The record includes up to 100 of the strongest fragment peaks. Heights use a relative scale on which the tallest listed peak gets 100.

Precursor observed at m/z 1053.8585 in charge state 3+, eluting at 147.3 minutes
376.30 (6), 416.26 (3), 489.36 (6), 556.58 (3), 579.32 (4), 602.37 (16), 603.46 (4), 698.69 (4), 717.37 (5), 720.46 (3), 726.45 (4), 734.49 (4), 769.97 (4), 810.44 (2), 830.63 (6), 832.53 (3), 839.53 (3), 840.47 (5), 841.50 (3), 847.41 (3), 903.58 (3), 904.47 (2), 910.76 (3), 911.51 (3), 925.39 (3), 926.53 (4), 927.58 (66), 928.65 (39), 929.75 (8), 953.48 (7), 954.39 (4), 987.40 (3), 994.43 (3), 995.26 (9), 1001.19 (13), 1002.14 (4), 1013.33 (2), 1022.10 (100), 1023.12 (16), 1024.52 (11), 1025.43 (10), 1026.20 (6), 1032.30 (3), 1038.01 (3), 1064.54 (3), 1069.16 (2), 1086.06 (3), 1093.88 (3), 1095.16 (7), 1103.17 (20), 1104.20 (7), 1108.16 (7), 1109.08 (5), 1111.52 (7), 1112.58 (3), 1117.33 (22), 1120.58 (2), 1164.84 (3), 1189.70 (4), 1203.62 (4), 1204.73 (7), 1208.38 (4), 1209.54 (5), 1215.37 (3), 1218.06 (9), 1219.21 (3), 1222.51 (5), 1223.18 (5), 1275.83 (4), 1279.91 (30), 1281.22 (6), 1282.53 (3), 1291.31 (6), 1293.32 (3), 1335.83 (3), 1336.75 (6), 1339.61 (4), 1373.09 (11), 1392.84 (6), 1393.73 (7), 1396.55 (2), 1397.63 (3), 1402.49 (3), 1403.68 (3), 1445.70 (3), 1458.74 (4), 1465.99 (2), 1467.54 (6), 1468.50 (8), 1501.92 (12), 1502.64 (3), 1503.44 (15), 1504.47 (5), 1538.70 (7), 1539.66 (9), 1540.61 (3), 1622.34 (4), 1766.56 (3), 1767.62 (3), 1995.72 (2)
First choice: (tmt)-WYFGGLASC(nem)GAAC(nem)C(nem)THPLDLLK(tmt)
Confidence: confident, 99%
Modified residues: a TMT 6/10/11-plex tag on the N-terminus, N-ethylmaleimide on C9, N-ethylmaleimide on C13, N-ethylmaleimide on C14 and a TMT 6/10/11-plex tag on K22
Precursor error: +3.3 ppm
Bonds covered: 19 of 21
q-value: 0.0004
Source protein: Mitochondrial dicarboxylate carrier (Slc25a10, Q9QZD8)
Protein positions: 9-30
Organism: Mus musculus
Order not shown by the fragments: C14-T15
Peak labels:
927.58 → y6
928.65 → y6 isotope
1279.91 → b19++
1117.33 → b16++
602.37 → y3
1373.09 → y21++
1024.52 → b7
1218.06 → y19++
953.48 → b6
1393.73 → y9
1111.52 → b8
1538.70 → b12
1291.31 → y20++
489.36 → y2
830.63 → y5
376.30 → y1
840.47 → b5
717.37 → y4
603.46 → y3 isotope
726.45 → b3
769.97 → b12++
734.49 → b11++
579.32 → b2
954.39 → b6 isotope
1339.61 → b9
1064.54 → y7
841.50 → b5 isotope
416.26 → b1
1112.58 → b8 isotope
1396.55 → b10

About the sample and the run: This one is from Mus musculus. Protein digestion was performed with trypsin. These are CID spectra acquired on LTQ Orbitrap Velos. Fragment m/z values are accurate only to about 0.5.